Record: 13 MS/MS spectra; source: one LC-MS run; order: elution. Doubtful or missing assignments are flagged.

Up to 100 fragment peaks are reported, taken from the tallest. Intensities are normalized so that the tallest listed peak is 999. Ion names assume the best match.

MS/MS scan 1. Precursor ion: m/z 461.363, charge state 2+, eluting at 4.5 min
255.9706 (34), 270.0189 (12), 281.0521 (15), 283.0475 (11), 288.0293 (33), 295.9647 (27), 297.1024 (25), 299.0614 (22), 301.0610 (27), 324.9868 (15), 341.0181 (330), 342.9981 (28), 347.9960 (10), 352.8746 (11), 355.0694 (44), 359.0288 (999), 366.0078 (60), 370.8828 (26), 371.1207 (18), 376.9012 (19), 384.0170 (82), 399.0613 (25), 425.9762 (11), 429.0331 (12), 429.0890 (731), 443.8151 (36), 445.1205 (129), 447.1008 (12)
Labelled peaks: no assignments
Candidate peptides: unknown

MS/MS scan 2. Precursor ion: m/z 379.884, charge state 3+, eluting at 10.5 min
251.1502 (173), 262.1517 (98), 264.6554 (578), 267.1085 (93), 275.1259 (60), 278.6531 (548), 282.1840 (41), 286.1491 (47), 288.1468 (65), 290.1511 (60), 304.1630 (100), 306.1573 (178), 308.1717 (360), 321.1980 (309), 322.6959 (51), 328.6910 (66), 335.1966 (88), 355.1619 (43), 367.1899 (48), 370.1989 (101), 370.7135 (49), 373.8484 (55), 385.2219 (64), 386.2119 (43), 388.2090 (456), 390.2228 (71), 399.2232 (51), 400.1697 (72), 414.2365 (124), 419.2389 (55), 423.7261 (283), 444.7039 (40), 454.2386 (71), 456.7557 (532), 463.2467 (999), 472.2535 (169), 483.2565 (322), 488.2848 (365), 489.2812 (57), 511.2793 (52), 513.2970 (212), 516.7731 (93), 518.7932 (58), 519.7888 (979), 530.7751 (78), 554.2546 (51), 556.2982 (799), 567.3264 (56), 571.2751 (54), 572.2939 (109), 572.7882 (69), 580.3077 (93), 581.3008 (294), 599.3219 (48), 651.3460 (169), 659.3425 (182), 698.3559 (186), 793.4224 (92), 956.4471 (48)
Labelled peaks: no assignments
Candidate peptides: unidentified

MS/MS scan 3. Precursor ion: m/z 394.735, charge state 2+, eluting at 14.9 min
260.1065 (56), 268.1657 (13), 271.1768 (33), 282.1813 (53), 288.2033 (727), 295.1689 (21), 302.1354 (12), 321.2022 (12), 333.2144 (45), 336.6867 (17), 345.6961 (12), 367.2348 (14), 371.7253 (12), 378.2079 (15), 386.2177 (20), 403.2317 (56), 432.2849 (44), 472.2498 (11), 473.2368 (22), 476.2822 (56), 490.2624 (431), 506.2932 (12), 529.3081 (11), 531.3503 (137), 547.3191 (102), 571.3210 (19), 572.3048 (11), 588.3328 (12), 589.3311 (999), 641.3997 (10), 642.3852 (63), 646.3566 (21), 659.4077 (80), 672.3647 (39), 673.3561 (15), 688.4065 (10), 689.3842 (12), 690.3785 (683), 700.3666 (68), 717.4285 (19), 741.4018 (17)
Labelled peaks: 288.2033 [y2+]; 476.2822 [y4+]; 547.3191 [y5+]; 717.4285 [y7+]; 271.1768 [y2-NH3+]; 529.3081 [y5-H2O+]; 642.3852 [y6-H2O+]; 386.2177 [p-NH3++]
Candidate peptides:
  AGLATSIR [70%]

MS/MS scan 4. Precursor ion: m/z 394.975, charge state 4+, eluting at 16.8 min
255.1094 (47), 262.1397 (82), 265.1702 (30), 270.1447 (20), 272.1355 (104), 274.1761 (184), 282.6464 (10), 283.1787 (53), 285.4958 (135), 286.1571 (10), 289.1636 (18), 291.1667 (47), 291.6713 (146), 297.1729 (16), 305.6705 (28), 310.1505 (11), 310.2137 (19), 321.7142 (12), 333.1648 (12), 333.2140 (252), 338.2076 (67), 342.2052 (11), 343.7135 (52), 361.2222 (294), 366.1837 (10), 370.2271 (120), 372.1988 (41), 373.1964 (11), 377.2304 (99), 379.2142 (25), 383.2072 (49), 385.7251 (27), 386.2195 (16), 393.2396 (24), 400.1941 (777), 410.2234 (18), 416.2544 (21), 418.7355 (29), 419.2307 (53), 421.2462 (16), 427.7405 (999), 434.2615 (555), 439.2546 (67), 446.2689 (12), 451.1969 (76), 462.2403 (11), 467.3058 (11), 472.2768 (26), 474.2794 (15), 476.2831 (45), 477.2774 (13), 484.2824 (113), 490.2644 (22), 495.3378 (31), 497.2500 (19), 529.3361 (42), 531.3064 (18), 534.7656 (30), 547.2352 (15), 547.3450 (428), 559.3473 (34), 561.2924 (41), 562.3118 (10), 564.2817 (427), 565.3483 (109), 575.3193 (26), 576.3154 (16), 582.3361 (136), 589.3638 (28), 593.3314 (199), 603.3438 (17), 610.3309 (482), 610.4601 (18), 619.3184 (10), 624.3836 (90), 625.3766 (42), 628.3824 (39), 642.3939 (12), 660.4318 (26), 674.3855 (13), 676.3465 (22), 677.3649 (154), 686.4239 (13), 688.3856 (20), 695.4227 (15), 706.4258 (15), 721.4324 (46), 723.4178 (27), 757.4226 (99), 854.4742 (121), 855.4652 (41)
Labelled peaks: no assignments
Candidate peptides: unidentified

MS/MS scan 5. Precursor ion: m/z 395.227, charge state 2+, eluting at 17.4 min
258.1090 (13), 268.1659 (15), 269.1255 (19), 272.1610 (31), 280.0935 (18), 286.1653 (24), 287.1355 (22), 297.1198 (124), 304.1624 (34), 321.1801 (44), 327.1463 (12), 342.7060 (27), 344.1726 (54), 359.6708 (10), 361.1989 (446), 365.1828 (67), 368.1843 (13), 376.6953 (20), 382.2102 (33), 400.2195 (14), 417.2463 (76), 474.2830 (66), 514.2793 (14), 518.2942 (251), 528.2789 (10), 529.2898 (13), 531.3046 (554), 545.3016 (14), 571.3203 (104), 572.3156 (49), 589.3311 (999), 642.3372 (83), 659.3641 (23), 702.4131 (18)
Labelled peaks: no assignments
Candidate peptides: no reliable match

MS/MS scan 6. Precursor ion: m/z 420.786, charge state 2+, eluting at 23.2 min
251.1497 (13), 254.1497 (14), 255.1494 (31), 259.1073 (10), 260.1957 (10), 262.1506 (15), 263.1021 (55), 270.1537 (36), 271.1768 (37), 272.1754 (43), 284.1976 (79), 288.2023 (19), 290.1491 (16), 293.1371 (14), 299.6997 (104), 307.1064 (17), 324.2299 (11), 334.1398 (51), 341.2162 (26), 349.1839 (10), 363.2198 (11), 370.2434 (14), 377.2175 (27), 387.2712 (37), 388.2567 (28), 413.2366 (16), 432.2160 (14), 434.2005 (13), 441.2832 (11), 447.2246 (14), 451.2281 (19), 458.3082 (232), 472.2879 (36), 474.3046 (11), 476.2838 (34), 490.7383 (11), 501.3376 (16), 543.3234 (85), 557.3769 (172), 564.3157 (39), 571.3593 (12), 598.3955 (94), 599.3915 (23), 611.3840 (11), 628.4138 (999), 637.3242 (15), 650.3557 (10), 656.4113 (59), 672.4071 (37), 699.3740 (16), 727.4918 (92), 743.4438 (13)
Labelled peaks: 288.2023 [y2+]; 387.2712 [y3+]; 458.3082 [y4+]; 557.3769 [y5+]; 628.4138 [y6+]; 284.1976 [b3+]; 271.1768 [y2-NH3+]; 370.2434 [y3-NH3+]; 441.2832 [y4-NH3+]; 611.3840 [y6-NH3+]; 341.2162 [internal VAVA]
Candidate peptides:
  LVAVAVIR [98%]
Elemental formula: C39H73N11O9

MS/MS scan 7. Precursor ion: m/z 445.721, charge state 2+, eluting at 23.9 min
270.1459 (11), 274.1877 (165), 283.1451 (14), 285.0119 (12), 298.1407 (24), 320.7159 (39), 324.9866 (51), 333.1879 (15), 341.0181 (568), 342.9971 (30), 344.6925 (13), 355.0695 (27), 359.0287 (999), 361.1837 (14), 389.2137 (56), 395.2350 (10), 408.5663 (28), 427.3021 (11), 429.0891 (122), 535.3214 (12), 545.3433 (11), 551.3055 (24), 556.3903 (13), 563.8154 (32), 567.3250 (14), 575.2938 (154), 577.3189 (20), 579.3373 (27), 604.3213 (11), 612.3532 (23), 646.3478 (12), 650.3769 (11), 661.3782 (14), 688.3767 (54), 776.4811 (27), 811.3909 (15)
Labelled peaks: 274.1877 [y2+]; 389.2137 [y3+]; 575.2938 [y4+]; 688.3767 [y5+]; 344.6925 [y5++]; 298.1407 [b3-H2O+]
Candidate peptides:
  DSLWDVR [85%]
Elemental formula: C39H59N11O13

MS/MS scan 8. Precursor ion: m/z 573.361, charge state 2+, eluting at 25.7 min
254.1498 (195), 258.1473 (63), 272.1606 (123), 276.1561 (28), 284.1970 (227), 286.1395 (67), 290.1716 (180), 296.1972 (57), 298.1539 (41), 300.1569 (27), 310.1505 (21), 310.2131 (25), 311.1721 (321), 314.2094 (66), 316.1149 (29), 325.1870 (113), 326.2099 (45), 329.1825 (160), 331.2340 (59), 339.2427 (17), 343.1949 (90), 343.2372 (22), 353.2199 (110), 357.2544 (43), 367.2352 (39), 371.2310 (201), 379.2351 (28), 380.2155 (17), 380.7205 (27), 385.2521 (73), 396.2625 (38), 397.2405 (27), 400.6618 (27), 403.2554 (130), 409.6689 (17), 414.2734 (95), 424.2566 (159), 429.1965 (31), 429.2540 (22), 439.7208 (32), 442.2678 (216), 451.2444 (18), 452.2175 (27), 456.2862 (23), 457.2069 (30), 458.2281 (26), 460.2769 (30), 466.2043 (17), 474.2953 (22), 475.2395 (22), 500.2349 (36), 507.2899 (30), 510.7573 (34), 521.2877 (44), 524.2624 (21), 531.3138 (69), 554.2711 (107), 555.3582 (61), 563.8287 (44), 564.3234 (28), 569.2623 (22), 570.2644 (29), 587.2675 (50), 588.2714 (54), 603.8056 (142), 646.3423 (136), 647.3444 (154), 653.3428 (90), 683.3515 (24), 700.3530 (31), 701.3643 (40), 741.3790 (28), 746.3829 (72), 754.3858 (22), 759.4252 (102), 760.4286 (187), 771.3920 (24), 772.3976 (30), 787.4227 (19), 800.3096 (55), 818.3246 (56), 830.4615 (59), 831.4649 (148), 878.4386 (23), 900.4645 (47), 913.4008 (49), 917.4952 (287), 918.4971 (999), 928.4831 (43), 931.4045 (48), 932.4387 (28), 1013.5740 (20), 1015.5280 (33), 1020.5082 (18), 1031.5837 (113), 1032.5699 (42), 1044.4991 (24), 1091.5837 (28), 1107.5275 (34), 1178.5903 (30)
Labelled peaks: no assignments
Candidate peptides: no confident match
Some peaks fit a peptide that may have been co-isolated: LLSAIDAELAK (2+, m/z 572.33): 314.2094 [b3+]; 331.2340 [y3+]; 460.2769 [y4+]; 531.3138 [y5+]; 646.3423 [y6+]; 759.4252 [y7+]; 830.4615 [y8+]; 917.4952 [y9+]

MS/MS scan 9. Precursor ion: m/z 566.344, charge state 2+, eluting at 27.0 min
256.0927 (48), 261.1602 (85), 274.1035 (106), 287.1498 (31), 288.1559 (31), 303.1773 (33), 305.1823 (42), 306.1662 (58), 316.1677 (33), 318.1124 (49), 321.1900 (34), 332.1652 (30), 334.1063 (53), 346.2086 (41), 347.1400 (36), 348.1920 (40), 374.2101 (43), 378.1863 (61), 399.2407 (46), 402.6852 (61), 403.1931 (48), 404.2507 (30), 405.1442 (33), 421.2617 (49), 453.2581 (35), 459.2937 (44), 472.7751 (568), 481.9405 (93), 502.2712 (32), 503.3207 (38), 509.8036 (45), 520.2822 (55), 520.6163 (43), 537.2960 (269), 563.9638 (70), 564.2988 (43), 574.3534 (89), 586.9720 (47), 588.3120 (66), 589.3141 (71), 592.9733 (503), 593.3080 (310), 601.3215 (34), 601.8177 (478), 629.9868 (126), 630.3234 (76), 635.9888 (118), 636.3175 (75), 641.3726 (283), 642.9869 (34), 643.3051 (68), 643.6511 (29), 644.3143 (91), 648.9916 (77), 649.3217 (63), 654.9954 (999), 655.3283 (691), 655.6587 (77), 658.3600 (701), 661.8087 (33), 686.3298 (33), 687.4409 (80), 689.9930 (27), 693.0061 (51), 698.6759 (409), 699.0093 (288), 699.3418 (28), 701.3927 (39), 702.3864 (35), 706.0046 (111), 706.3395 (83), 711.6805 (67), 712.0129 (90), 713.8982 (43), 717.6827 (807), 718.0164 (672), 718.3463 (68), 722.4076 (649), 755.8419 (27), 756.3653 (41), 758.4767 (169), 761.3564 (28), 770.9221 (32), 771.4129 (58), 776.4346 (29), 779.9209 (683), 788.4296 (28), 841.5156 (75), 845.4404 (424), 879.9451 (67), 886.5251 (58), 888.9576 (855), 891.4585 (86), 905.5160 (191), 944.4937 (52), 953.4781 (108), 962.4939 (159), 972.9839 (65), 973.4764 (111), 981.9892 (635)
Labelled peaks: no assignments
Candidate peptides: no peptide assigned

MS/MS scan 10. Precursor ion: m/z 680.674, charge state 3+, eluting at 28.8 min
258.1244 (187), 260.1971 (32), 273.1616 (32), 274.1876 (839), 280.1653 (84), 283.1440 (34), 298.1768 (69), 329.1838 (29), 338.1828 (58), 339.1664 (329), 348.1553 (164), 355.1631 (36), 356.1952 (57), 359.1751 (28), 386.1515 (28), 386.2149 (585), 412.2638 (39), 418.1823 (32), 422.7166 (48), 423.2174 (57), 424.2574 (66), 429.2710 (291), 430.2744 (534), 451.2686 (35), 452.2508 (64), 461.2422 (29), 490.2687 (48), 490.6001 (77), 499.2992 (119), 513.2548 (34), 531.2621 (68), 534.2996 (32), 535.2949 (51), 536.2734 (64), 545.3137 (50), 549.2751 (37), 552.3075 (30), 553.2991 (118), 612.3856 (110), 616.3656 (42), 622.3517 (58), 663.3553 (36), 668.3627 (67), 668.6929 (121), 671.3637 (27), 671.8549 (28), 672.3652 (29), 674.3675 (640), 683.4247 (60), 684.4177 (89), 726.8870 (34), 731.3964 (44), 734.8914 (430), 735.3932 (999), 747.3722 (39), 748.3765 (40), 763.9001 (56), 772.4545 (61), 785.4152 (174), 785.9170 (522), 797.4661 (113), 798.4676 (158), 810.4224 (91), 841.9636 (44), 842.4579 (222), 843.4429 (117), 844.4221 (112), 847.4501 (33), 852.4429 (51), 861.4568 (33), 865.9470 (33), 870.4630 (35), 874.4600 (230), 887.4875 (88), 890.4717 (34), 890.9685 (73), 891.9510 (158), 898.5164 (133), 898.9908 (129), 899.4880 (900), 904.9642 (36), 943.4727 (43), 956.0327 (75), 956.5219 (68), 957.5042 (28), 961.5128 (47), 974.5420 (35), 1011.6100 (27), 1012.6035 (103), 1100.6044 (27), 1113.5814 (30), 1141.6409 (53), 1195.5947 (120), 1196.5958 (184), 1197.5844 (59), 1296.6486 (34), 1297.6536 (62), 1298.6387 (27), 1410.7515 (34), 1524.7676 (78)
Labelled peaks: 260.1971 [y2+]; 616.3656 [y5+]; 772.4545 [y7+]; 887.4875 [y8+]; 1100.6044 [y10+]; 672.3652 [y12++]; 810.4224 [y14++]; 891.9510 [y15++]; 258.1244 [b2+]; 870.4630 [y8-NH3+]; 663.3553 [y12-H2O++]
Candidate peptides:
  AWYFEDKNVDGVEQVLK [85%]
Elemental formula: C94H138N22O29
Probable co-eluting peptide: FAELTNALIPGGR (2+, m/z 679.88): 348.1553 [b3+]; 386.2149 [y4+]; 461.2422 [b4+]; 499.2992 [y5+]; 612.3856 [y6+]; 683.4247 [y7+]; 747.3722 [b7+]; 797.4661 [y8+]; 898.5164 [y9+]

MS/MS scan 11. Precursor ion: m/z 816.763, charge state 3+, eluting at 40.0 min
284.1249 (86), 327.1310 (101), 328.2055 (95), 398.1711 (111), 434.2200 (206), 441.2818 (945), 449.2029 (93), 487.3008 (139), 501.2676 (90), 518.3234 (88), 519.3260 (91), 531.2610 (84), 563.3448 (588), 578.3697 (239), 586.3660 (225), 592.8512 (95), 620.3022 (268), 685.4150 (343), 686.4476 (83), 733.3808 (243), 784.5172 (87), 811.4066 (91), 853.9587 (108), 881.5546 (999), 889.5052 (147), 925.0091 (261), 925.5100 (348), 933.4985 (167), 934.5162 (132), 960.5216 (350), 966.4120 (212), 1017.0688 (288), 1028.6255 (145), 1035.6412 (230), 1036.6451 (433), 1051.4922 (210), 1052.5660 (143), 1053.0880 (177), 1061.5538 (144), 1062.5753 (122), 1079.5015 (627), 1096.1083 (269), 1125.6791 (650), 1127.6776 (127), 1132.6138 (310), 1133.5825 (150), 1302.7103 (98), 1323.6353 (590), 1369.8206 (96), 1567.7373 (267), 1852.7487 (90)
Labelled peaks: no assignments
Candidate peptides: not identified

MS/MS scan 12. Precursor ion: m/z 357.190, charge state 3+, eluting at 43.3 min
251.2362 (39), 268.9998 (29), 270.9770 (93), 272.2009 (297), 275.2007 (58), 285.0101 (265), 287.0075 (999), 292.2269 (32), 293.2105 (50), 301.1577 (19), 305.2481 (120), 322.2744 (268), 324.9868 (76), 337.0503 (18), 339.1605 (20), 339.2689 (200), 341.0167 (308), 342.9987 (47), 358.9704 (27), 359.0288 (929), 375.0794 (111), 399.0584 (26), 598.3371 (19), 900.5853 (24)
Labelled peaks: no assignments
Candidate peptides: no confident match

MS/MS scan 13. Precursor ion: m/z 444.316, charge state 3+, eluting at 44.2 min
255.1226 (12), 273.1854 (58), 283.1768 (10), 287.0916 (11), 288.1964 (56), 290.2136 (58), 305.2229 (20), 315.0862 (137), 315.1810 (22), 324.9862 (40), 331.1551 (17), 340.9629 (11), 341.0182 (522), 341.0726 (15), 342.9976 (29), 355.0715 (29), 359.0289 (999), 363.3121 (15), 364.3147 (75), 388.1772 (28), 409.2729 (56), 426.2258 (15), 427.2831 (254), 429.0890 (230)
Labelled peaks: no assignments
Candidate peptides: not identified

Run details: Source species: Myxococcus xanthus DK 1622. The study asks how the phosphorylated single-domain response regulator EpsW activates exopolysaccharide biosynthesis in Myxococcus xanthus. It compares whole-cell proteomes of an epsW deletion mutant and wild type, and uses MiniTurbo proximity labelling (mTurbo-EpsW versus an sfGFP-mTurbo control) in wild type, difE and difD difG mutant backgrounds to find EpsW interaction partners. The peptides come from proteins digested with trypsin. Spectra were recorded on Orbitrap Exploris 480 using HCD fragmentation.